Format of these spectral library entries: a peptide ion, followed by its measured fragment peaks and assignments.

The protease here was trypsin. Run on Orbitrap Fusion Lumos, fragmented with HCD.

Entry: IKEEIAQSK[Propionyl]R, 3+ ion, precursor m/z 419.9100
129.102[34]
140.107[23]
158.092[4] "y1-NH3+"
175.119[33] "y1+"
200.103[4] "int(AQ)"
213.123[6]
228.134[4]
231.097[7] "int(EE-CO)"
241.081[6] "int(EE-H2O)"
242.186[11] "b2+"
251.142[14]
259.092[11] "int(EE)"
270.673[7]
272.160[5] "int(SK[Propionyl])"
278.664[13] "y4-H2O++"
279.156[8] "y4-NH3++"
284.670[6]
293.183[16]
293.222[5]
295.174[4]
296.161[4]
305.669[17]
306.192[6]
342.213[7] "y2-NH3+"
354.166[6] "int(EEI-H2O)"
359.239[13] "y2+"
365.183[6]
366.198[6]
371.228[9] "b3+"
372.175[5] "int(EEI)"
390.246[11]
415.182[20]
428.261[5] "y3-H2O+"
429.243[6] "y3-NH3+"
443.213[6] "int(EEIA)"
446.272[100] "y3+"
471.754[6]
472.277[8] "a4+"
480.758[5]
482.260[5] "b4-H2O+"
486.220[5]
500.271[28] "b4+"
518.305[13]
526.285[5]
528.266[12]
539.293[4]
554.810[4]
556.317[14] "y4-H2O+"
557.304[41] "y4-NH3+"
571.309[12]
572.818[7] "y9++"
574.330[72] "y4+"
585.361[6] "a5+"
589.342[18]
610.329[15]
613.355[7] "b5+"
628.341[12] "y5-NH3+"
645.367[38] "y5+"
656.391[4]
684.390[6] "b6+"
702.426[4]
758.451[8] "y6+"
831.466[9]
960.510[6]
Conf.: fairly confident, 90%